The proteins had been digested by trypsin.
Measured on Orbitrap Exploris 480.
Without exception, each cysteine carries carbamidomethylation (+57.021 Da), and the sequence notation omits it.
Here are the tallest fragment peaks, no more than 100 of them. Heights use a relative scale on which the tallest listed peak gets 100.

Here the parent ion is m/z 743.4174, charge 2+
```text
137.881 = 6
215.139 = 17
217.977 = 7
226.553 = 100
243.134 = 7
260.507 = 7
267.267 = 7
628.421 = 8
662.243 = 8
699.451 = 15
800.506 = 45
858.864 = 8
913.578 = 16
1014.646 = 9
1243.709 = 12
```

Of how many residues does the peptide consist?
Residue count: 13.

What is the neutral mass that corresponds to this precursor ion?
A neutral mass of 1484.820 Da follows from (m/z − 1.00728) × 2.

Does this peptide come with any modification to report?
No.

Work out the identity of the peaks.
{"y5": 628.421, "y6 +A": 699.451, "y7 +T": 800.506, "y8 +I": 913.578, "y9 +T": 1014.646, "y11 +ND": 1243.709, "b2 +LE": 243.134, "a2": 215.139}

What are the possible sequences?
LENDTITAIINIR, confident, 99%